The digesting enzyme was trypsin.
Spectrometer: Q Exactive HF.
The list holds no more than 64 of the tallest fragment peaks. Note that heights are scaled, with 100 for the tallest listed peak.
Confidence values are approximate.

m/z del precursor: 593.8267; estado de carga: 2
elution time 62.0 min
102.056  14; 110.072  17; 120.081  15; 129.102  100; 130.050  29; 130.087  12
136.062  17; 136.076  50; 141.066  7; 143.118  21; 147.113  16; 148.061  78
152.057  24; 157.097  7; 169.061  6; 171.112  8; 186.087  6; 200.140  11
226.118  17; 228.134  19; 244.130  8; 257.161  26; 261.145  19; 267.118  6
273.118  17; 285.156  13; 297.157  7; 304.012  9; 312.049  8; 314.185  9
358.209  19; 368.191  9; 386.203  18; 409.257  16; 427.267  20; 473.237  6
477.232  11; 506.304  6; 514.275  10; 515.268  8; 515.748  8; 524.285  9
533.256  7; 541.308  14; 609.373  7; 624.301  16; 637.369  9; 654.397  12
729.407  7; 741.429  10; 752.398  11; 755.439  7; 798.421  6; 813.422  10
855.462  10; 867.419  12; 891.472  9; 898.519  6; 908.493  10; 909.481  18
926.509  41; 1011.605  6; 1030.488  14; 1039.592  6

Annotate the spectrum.
148.061 -> y1 +E, 261.145 -> y2 +I, 533.256 -> y6, 186.087 -> b2 +AN, 314.185 -> b3 +K, 427.267 -> b4 +L, 541.308 -> b5 +N, 654.397 -> b6 +L, 755.439 -> b7 +T, 926.509 -> b10 +GGG, 1039.592 -> b11 +I, 130.050 -> y1-H2O, 855.462 -> y9-H2O, 169.061 -> b2-NH3, 297.157 -> b3-NH3, 409.257 -> b4-H2O, 524.285 -> b5-NH3, 637.369 -> b6-NH3, 908.493 -> b10-H2O, 909.481 -> b10-NH3, 898.519 -> a10, 228.134 -> int(GGI), 273.118 -> int(TGGG), 285.156 -> int(GGGI), 386.203 -> int(NLTG), 102.056 -> Imm-E

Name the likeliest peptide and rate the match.
- ANKLNLTGGGIE, probability 99%

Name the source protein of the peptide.
N-acylneuraminate cytidylyltransferase (HCBAA847_0758, A0AAI8MMJ2), residues 557 to 568.

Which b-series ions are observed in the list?
b2, b3, b4, b5, b6, b7, b10 and b11.

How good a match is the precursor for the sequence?
The calculated m/z equals 593.8250; accordingly, the error equals +2.9 ppm.